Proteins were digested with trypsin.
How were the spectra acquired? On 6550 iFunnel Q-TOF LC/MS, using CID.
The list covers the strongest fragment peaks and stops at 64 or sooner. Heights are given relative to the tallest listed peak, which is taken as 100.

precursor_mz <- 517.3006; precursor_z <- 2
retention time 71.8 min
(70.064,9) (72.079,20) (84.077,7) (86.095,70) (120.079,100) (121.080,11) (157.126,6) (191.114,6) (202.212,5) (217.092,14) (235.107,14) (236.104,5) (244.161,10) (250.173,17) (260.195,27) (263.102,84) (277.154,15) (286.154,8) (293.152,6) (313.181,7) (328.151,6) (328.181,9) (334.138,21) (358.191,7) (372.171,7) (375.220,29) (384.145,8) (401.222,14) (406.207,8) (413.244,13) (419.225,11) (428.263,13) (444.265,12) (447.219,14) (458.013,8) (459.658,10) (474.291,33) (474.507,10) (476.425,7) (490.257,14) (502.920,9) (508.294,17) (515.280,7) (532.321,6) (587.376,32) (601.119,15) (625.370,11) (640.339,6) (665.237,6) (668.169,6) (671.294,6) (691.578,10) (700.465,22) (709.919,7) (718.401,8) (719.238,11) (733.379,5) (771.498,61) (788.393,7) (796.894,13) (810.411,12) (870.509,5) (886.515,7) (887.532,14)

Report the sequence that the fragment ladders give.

Charge 2+ and m/z 517.3006 put the neutral mass of the precursor at 1032.587 Da.

The y-ion series, read from the C-terminus, with a start of 19.018 (water plus a proton):
y2 260.195: +241.177 = perhaps K + L/I (order unknown)
y3 375.220: +115.025 = D
y4 474.291: +99.071 = V
y5 587.376: +113.085 = L/I
y6 700.465: +113.089 = L/I
y7 771.498: +71.033 = A
y8 886.515: +115.017 = D
Between the last y ion and the whole peptide (MH+): 147.08 = F

b fragments, read from the N-terminus, starting with one proton (1.007):
b2 263.102: +262.095 = perhaps D + F, or M + M (order unknown)
b3 334.138: +71.036 = A
b4 447.219: +113.081 = L/I

Combined: FDALLVD(241.177 Da). These steps give only the mass of each gap. Read L as L or I.

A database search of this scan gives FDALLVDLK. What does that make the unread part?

Gap 241.177 -> LK (241.179)
Whole peptide: calculated 1032.586 Da, measured 1032.587.

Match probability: 99%
Marked peaks:
72.08  imm V
86.10  imm L/I
120.08  imm F
121.08  imm F isotope
235.11  a2
260.20  y2
263.10  b2
334.14  b3
358.19  y3-17
375.22  y3
419.23  a4
447.22  b4
474.29  y4
508.29  prec-18^2
587.38  y5
700.47  y6
771.50  y7
886.52  y8